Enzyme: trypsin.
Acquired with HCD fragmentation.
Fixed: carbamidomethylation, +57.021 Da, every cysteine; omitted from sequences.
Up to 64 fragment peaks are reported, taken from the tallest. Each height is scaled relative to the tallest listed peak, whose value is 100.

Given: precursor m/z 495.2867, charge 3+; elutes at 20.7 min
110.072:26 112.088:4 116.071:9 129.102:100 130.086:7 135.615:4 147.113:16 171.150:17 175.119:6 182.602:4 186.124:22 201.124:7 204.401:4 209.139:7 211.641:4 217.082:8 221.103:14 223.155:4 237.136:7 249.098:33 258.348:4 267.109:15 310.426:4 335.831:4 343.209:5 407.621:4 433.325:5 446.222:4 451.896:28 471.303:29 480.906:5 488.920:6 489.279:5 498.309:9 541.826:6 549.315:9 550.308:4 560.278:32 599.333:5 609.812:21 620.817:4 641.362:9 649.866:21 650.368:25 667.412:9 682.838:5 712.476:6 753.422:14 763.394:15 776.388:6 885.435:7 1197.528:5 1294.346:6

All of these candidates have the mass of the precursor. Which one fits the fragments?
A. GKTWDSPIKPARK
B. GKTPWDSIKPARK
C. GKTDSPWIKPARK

Pick C, GKTDSPWIKPARK. Compare the matched b and y ions: 7 for A, 7 for B and 9 for C.

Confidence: very strong, 99%
Ions assigned: Imm-R-NH3 at 112.088, y1-H2O+ at 129.102, y1-NH3+ at 130.086, y1+ at 147.113, b2+ at 186.124, y4+ at 471.303, parent-H2O+++ at 489.279, y8++ at 498.309, y9++ at 541.826, y10++ at 599.333, y11-NH3++ at 641.362, y11++ at 649.866, y11++ M+1 at 650.368, y6+ at 712.476, b8+ at 885.435